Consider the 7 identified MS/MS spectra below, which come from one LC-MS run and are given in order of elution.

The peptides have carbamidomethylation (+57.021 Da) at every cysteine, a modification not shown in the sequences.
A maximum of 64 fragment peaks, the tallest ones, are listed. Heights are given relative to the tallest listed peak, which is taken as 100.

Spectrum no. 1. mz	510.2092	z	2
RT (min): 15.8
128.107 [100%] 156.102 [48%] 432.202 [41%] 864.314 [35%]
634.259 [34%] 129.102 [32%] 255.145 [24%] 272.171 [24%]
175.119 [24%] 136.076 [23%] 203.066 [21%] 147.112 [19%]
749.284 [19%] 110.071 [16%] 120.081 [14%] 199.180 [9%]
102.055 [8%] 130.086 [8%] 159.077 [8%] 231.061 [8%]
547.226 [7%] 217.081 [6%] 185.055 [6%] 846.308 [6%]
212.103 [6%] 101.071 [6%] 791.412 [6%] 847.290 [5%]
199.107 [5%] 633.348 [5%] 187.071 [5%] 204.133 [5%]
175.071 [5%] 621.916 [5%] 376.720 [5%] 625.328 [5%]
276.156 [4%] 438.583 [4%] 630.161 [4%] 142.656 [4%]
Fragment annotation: 175.12 [y1] | 272.17 [y2] | 432.20 [y3] | 547.23 [y4] | 634.26 [y5] | 749.28 [y6] | 864.31 [y7] | 156.10 [b1] | 255.15 [y2-NH3] | 846.31 [y7-H2O] | 847.29 [y7-NH3] | 128.11 [a1] | 175.07 [internal DS-CO] | 185.06 [internal DS-H2O] | 203.07 [internal DS] | 231.06 [internal DD]
Candidates, best first:
* (+42.01)-LDDSDCPR (confidence 99%)
Measured neutral mass: 1018.404 Da

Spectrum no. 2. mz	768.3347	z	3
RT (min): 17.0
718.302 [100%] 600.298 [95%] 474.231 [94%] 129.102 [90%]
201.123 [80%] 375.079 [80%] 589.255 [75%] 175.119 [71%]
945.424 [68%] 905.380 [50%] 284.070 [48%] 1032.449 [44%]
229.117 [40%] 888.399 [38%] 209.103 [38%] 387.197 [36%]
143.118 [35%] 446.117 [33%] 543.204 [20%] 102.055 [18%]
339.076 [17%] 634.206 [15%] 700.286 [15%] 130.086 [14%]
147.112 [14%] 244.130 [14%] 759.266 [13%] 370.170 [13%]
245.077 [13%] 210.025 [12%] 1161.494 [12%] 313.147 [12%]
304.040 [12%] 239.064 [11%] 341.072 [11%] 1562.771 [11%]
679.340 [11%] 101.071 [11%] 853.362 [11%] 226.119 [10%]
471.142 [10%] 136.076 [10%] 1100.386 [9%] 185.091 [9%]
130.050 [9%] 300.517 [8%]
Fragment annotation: 175.12 [y1] | 387.20 [y3] | 474.23 [y4] | 589.26 [y5] | 718.30 [y6] | 888.40 [y8] | 945.42 [y9] | 1032.45 [y10] | 1161.49 [y11] | 229.12 [b2] | 600.30 [b6] | 370.17 [y3-NH3] | 700.29 [y6-H2O] | 679.34 [b7-H2O] | 201.12 [a2] | 185.09 [internal PS] | 226.12 [internal GAP] | 244.13 [internal N(+0.98)K] | 245.08 [internal DE] | 313.15 [internal PSQ] | 543.20 [internal PSQDD] | 101.07 [imm(Q)] | 102.06 [imm(E)]
Candidates, best first:
* DLN(+0.98)KGAPSQDDESGGIEDSPDR (confidence 98%)
Measured neutral mass: 2301.982 Da

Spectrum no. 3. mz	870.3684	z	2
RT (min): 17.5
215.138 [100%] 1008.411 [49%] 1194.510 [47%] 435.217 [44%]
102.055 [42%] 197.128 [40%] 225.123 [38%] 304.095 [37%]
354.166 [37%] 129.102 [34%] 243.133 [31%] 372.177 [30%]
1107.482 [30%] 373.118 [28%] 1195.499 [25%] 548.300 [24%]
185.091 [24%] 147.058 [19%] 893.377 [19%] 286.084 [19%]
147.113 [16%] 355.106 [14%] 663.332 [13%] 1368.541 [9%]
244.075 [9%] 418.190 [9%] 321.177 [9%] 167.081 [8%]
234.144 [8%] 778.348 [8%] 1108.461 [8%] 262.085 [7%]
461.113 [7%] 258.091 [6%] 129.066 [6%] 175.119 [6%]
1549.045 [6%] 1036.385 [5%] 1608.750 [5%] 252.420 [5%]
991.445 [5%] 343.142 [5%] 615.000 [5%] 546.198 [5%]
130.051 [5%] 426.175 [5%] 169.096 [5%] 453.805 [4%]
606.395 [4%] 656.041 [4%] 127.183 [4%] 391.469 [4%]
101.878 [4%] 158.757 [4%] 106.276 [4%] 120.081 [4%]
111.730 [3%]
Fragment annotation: 147.11 [y1] | 234.14 [y2] | 321.18 [y3] | 435.22 [y4] | 548.30 [y5] | 663.33 [y6] | 778.35 [y7] | 893.38 [y8] | 1008.41 [y9] | 1107.48 [y10] | 1194.51 [y11] | 129.10 [y1-H2O] | 418.19 [y4-NH3] | 461.11 [internal DDDD] | 102.06 [imm(E)]
Candidates, best first:
* (+43.01)-EIEMSVDDDDINSSK (confidence 99%)
Measured neutral mass: 1738.722 Da

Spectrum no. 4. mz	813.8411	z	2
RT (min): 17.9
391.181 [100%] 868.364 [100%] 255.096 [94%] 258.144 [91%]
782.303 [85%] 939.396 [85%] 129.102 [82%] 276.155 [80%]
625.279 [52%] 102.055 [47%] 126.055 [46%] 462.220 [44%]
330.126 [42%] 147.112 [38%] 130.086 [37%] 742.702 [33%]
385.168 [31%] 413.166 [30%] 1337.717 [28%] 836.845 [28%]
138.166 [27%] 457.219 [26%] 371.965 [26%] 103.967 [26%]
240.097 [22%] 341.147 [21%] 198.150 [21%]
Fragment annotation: 147.11 [y1] | 276.16 [y2] | 391.18 [y3] | 462.22 [y4] | 625.28 [y5] | 868.36 [y7] | 939.40 [y8] | 330.13 [b3] | 129.10 [y1-H2O] | 130.09 [y1-NH3] | 258.14 [y2-H2O] | 255.10 [b2-H2O] | 413.17 [b4-H2O] | 102.06 [imm(E)]
Candidates, best first:
* (+42.01)-TEGTQEADQYADEK (confidence 99%)
Measured neutral mass: 1625.668 Da

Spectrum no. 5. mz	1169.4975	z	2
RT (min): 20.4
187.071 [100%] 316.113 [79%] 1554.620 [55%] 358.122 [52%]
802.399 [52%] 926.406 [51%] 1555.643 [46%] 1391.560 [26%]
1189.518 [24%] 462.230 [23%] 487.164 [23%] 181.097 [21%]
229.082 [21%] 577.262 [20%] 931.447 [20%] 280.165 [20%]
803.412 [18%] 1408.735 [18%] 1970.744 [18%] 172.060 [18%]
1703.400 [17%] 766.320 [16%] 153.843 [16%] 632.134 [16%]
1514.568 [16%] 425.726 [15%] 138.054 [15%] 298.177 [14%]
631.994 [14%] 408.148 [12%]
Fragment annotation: 462.23 [y4] | 577.26 [y5] | 802.40 [y7] | 931.45 [y8] | 1189.52 [y10] | 926.41 [y16^2+] | 172.06 [b1] | 229.08 [b2] | 358.12 [b3] | 487.16 [b4] | 766.32 [b7-H2O] | 280.17 [internal PTV-H2O] | 298.18 [internal PTV] | 316.11 [internal GEE]
Candidates, best first:
* (+42.01)-EGEEPTVYSDEEEPKDESAR (confidence 90%)
Measured neutral mass: 2336.980 Da

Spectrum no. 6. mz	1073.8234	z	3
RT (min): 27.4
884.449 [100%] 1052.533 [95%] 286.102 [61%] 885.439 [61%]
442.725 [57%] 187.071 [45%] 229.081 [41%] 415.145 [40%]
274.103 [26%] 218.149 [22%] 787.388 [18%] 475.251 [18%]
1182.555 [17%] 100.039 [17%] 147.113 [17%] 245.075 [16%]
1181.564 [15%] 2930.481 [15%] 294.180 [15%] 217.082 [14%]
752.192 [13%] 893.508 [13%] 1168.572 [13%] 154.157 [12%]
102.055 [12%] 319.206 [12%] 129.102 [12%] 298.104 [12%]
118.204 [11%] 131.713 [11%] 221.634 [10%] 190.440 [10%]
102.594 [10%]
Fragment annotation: 147.11 [y1] | 218.15 [y2] | 475.25 [y5] | 787.39 [y8] | 884.45 [y9] | 442.73 [y9^2+] | 1052.53 [y11] | 1181.56 [y12] | 100.04 [b1] | 229.08 [b2] | 286.10 [b3] | 415.15 [b4] | 129.10 [y1-H2O] | 187.07 [internal EG] | 217.08 [internal ES] | 245.08 [internal DE] | 274.10 [internal GES] | 294.18 [internal PPV] | 102.06 [imm(E)]
Candidates, best first:
* (+42.01)-GEGESPPVNGTDEAAGATGDAIEPAPPSQGAEAK (confidence 90%)
Measured neutral mass: 3218.448 Da

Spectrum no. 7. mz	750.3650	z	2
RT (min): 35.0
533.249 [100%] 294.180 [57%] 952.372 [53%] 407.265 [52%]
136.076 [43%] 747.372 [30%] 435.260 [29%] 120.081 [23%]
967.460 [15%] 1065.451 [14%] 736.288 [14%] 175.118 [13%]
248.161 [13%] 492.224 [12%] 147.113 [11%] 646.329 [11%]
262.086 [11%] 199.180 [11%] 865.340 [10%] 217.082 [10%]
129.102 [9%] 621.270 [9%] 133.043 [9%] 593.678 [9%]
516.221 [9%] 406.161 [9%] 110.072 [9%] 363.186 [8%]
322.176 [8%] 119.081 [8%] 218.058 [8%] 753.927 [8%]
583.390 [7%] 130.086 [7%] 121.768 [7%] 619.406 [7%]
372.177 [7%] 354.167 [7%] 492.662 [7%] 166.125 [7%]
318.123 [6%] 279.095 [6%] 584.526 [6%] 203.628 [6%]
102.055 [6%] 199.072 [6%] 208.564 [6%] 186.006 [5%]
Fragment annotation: 147.11 [y1] | 248.16 [y2] | 363.19 [y3] | 492.22 [y4] | 621.27 [y5] | 736.29 [y6] | 865.34 [y7] | 952.37 [y8] | 1065.45 [y9] | 322.18 [b3] | 435.26 [b4] | 129.10 [y1-H2O] | 130.09 [y1-NH3] | 294.18 [a3] | 407.27 [a4] | 102.06 [imm(E)]
Candidates, best first:
* (-17.03)-QPLLLSEDEEDTK (confidence 90%)
Measured neutral mass: 1498.715 Da

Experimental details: Sample source (organism): Homo sapiens. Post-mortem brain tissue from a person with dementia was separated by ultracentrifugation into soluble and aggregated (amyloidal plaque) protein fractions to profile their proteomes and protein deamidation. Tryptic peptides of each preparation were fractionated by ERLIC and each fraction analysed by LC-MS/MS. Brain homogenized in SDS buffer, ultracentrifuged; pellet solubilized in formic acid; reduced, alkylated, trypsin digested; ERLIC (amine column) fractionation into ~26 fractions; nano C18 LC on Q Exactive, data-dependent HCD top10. For digestion, trypsin was used. Fragmentation technique: HCD.